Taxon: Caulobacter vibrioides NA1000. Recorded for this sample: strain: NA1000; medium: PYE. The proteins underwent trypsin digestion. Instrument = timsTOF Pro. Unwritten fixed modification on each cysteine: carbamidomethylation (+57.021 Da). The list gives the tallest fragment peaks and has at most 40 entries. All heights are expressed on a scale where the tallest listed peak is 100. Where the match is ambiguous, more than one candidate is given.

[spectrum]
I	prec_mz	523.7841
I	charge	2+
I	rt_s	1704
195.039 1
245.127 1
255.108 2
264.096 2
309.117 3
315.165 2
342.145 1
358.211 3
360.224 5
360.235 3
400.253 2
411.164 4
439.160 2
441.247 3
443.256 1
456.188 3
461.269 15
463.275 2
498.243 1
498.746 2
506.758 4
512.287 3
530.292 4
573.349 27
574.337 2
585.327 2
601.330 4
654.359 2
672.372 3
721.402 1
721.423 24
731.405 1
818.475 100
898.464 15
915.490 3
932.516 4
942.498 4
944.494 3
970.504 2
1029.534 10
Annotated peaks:
360.224 → y4
461.269 → y5
721.423 → y7
818.475 → y8
932.516 → y9
443.256 → y5-18
915.490 → y9-17
309.117 → b3-17
456.188 → b4-17
245.127 → PF internal
315.165 → TAAA internal
358.211 → PFL internal
530.292 → PFLTA internal
601.330 → PFLTAA internal
Leading candidate: NNPFLTAAAK (confidence 0.99)
Calculated monoisotopic mass: 1045.5556 Da | Error: -1.9 ppm | Intensity explained: 63% | Backbone bonds with an ion: 5 of 9 | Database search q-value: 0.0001 | From protein: TonB-dependent receptor (CCNA_02910, A0A0H3CBS1) | Measured neutral mass: 1045.554 Da | Peptide ends: one end was not made by the enzyme